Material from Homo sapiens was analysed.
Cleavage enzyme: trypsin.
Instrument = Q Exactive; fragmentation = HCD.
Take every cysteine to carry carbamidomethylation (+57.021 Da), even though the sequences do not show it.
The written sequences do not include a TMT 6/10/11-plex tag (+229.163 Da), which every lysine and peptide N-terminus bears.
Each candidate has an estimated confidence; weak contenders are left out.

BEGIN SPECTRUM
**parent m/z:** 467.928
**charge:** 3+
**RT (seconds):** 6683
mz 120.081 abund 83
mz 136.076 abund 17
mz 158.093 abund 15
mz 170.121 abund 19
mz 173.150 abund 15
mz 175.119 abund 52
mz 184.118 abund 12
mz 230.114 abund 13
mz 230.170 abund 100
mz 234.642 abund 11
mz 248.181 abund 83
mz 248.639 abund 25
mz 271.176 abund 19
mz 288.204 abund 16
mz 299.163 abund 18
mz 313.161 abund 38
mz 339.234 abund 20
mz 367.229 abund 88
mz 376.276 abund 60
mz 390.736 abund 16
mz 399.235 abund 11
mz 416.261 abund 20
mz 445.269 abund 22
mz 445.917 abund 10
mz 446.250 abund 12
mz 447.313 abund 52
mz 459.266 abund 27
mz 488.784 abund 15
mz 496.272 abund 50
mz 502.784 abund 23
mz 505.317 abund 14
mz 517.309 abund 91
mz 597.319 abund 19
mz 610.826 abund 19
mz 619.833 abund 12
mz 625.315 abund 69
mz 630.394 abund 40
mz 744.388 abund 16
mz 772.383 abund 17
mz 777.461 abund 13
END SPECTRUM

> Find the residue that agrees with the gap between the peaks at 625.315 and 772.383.
The gap amounts to 147.068; the matching residue is phenylalanine (F) at residue mass 147.068.

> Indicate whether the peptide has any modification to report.
Negative.

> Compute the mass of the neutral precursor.
M = (m/z − 1.00728) × 3 = 1400.762 Da.

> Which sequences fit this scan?
HEEFLTQLR, 99%

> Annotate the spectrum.
F immonium at 120.081; y1-NH3 at 158.093; y1 at 175.119; b1^2+ at 184.118; internal TQ at 230.114; whole tag at 230.170; b2^2+ at 248.639; y2-NH3 at 271.176; y2 at 288.204; b3^2+ at 313.161; a1 at 339.234; b1 at 367.229; y3-NH3 at 399.235; y3 at 416.261; b2 at 496.272; y4 at 517.309; a3 at 597.319; b3 at 625.315; y5 at 630.394; a4 at 744.388; b4 at 772.383; y6 at 777.461

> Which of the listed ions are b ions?
b1, b2, b3 and b4.

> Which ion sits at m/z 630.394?
The peak at m/z 630.394 is the ion y5, which here means the last 5 residues (LTQLR), charge 1+.